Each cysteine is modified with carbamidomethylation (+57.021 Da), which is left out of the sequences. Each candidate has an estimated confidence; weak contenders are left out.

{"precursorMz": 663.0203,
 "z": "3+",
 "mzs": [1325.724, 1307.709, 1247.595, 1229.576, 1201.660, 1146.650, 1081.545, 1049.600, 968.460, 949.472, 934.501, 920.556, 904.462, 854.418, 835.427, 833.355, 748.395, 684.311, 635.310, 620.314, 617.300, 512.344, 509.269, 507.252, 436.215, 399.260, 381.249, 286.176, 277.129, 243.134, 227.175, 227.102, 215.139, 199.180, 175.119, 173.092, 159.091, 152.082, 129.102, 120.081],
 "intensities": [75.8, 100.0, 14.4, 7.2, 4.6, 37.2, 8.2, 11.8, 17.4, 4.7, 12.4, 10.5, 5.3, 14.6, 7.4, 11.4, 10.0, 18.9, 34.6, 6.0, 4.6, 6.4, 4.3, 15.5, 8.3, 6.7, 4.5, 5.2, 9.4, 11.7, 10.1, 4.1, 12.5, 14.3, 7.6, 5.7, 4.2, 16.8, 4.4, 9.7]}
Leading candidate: ILTALLDPNSNSIQASSSR (confidence 0.99)
Modifications: none | Formula: C83H143N25O31 | Monoisotopic mass: 1986.0382 Da | Precursor mass error: +0.4 ppm | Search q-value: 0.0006 | Measured neutral mass: 1986.039 Da | Order not fixed by the main ion series: T3-A4, L6-D7, P8-S10
Fragment ions: 635.310 [y6]; 507.252 [y5]; 1247.595 [y12]; 199.180 [a2]; 227.175 [b2]; 748.395 [y7]; 436.215 [y4]; 175.119 [y1]; 835.427 [y8]; 1229.576 [y12-H2O]; 399.260 [b4]; 512.344 [b5]; 286.176 [int. LTA]; 949.472 [y9]; 617.300 [y6-H2O]; 381.249 [b4-H2O]

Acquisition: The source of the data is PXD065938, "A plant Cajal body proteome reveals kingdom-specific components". The sample derives from Nicotiana benthamiana. Conditions of this sample: material: leaf nuclear fractions and isolated Cajal bodies; extract: fluorescence-activated sorted nuclei and particles, crosslink reversed; method: label-free, Orbitrap Exploris 480, top20 HCD; pooled peak list. The protein sample was treated with trypsin for digestion. Fragments with a clear isotope pattern were recalculated as singly charged ions.